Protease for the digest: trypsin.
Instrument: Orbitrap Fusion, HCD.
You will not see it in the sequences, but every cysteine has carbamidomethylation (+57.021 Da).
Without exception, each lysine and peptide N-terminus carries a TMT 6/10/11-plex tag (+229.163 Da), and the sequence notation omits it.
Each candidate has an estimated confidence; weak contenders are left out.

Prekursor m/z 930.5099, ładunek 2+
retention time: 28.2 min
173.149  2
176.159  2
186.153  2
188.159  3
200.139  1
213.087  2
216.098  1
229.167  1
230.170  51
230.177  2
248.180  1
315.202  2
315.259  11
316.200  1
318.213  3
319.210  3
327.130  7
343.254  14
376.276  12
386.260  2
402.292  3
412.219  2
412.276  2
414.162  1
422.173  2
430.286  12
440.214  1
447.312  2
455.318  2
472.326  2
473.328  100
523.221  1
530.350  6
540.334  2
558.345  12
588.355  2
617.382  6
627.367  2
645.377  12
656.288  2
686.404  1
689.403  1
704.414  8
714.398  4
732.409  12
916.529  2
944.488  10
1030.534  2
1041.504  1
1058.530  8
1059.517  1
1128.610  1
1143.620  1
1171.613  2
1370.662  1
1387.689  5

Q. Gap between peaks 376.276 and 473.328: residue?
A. The difference is 97.052, which corresponds to proline (P), residue mass 97.053.

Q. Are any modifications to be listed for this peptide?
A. None.

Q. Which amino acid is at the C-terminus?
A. Lysine [K].

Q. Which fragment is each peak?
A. 376.28 [y1+]; 473.33 [y2+]; 588.36 [y3+]; 689.40 [y4+]; 916.53 [y6+]; 1128.61 [y8+]; 343.25 [b1+]; 430.29 [b2+]; 558.35 [b3+]; 645.38 [b4+]; 732.41 [b5+]; 944.49 [b7+]; 1058.53 [b8+]; 1171.61 [b9+]; 1387.69 [b11+]; 455.32 [y2-H2O+]; 412.28 [b2-H2O+]; 540.33 [b3-H2O+]; 627.37 [b4-H2O+]; 714.40 [b5-H2O+]; 1041.50 [b8-NH3+]; 1370.66 [b11-NH3+]; 315.26 [a1+]; 402.29 [a2+]; 530.35 [a3+]; 617.38 [a4+]; 704.41 [a5+]; 1030.53 [a8+]; 1143.62 [a9+]; 213.09 [internal PD]; 216.10 [internal SQ]; 327.13 [internal PDN]; 414.16 [internal SPDN]; 440.21 [internal PDNI]; 656.29 [internal PDNITD]; 230.17 [tag ion]

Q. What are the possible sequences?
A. LSQSSPDNITDPK, confident, 99%

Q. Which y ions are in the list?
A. y1, y2, y3, y4, y6 and y8.

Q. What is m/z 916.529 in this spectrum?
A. The m/z 916.529 peak is y6+, meaning the last 6 residues (NITDPK), charge 1+.